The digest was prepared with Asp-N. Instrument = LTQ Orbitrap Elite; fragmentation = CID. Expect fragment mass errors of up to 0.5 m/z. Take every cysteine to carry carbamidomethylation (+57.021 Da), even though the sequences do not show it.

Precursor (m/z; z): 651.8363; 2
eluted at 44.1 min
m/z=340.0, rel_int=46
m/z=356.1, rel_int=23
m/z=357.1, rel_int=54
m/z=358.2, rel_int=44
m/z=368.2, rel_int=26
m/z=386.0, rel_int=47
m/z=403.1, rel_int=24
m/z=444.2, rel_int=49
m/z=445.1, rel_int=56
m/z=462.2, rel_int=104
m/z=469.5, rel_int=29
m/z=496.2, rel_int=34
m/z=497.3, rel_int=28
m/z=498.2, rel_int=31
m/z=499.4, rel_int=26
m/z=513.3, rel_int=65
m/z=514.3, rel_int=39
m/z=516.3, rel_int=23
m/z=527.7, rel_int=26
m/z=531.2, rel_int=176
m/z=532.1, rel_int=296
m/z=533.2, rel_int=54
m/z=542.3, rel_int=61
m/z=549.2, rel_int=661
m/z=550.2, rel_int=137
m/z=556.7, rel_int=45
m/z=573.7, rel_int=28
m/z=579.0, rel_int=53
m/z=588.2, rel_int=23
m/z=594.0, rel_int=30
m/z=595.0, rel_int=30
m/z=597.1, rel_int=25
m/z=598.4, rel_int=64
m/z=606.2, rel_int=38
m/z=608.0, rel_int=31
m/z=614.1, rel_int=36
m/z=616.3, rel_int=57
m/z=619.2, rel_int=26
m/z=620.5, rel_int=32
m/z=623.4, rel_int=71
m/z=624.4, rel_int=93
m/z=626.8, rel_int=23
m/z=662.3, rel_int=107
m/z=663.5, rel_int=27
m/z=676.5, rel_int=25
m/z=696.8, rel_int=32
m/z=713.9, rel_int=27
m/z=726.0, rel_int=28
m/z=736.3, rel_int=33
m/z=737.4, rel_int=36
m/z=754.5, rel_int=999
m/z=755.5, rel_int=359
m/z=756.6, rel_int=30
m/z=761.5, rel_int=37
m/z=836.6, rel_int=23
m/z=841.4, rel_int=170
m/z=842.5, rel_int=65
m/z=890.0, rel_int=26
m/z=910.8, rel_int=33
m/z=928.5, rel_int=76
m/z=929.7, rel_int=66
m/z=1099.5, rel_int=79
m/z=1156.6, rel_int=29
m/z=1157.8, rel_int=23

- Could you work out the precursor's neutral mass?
  1301.658 Da, which is the difference m/z − 1.00728 multiplied by 2.

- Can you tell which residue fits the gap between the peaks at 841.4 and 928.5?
  Observed 87.1, residue mass 87.0, matched to serine (S).

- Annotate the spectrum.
  462.2 = y5; 549.2 = y6 +S; 662.3 = y7 +I; 542.3 = b5; 754.5 = b7 +VI; 841.4 = b8 +S; 928.5 = b9 +S; 1099.5 = b11 +GN; 1156.6 = b12 +G; 357.1 = y4-H2O; 444.2 = y5-H2O; 445.1 = y5-NH3; 531.2 = y6-H2O; 532.1 = y6-NH3; 624.4 = b6-NH3; 736.3 = b7-H2O; 737.4 = b7-NH3; 533.2 = y6-NH3+i; 550.2 = y6+i; 755.5 = b7+i; 842.5 = b8+i; 1157.8 = b12+i

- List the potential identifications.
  {"GVEKQVISSGNGQ": "99%"}

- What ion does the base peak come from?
  Assignment for m/z 754.5: b7, i.e. the first 7 residues (GVEKQVI), charge 1+.